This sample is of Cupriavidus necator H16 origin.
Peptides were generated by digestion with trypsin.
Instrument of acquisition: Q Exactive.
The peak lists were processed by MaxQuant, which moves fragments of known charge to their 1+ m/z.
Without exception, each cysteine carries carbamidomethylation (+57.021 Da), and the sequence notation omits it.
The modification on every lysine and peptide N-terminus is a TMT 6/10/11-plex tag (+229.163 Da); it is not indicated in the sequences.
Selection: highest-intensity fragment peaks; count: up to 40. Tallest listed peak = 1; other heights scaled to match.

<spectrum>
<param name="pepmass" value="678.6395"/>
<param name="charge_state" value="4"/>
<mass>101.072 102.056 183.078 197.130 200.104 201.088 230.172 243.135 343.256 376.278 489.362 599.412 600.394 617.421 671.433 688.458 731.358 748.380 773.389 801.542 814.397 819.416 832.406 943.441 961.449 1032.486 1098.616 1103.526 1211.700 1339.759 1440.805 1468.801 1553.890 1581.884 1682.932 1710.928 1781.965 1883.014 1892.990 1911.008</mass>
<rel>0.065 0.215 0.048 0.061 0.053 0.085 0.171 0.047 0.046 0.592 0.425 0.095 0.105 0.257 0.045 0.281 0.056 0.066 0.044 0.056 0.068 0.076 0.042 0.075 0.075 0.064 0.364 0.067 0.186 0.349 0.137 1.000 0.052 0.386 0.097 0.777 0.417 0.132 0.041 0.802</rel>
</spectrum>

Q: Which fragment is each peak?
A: 376.278 (y1) | 489.362 (y2) | 617.421 (y3) | 688.458 (y4) | 801.542 (y5) | 343.256 (b1) | 1098.616 (b9) | 1211.700 (b10) | 1339.759 (b11) | 1468.801 (b12) | 1581.884 (b13) | 1710.928 (b14) | 1781.965 (b15) | 1911.008 (b16) | 599.412 (y3-H2O) | 600.394 (y3-NH3) | 671.433 (y4-NH3) | 1892.990 (b16-H2O) | 1440.805 (a12) | 1553.890 (a13) | 1682.932 (a14) | 1883.014 (a16) | 183.078 (internal-EA-H2O) | 200.104 (internal-AQ) | 201.088 (internal-EA) | 243.135 (internal-EL) | 101.072 (Imm-Q) | 102.056 (Imm-E) | 230.172 (intact tag)

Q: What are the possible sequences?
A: {"IGATSRPADIQELEAEIAQLK": 0.99}

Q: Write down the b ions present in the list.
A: b1, b9, b10, b11, b12, b13, b14, b15 and b16.